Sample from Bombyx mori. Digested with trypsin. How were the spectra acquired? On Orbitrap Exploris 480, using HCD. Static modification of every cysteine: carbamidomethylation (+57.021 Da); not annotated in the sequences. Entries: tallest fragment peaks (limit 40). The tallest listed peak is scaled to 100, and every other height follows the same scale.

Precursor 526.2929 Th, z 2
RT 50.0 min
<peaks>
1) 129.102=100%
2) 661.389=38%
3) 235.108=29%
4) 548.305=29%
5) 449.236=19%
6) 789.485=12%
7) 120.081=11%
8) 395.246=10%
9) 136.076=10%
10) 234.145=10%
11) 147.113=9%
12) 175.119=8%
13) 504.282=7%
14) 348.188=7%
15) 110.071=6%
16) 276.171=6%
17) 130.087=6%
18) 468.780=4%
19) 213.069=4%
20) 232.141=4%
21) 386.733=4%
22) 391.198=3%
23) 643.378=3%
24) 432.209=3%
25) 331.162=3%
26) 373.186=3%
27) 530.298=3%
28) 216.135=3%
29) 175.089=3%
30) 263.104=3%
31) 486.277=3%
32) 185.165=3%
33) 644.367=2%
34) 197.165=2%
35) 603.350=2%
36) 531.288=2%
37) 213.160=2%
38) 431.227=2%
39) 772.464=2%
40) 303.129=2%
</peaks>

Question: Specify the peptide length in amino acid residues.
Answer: 9 residues long.

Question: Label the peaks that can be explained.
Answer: 147.113 (y1), 234.145 (y2), 348.188 (y3), 449.236 (y4), 548.305 (y5), 661.389 (y6), 789.485 (y7), 395.246 (y7 2+), 468.780 (y8 2+), 263.104 (b2), 391.198 (b3), 504.282 (b4), 603.350 (b5), 129.102 (y1-H2O), 130.087 (y1-NH3), 216.135 (y2-H2O), 331.162 (y3-NH3), 431.227 (y4-H2O), 432.209 (y4-NH3), 530.298 (y5-H2O), 643.378 (y6-H2O), 644.367 (y6-NH3), 772.464 (y7-NH3), 386.733 (y7-NH3 2+), 373.186 (b3-H2O), 486.277 (b4-H2O), 235.108 (a2), 185.165 (int. IV-CO), 213.160 (int. IV), 276.171 (int. FK), 303.129 (int. TNS), 120.081 (imm(F))

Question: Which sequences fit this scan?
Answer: DFKIVTNSK 99%

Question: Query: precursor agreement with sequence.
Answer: That is an error of +0.3 ppm, since the calculated m/z is 526.2928.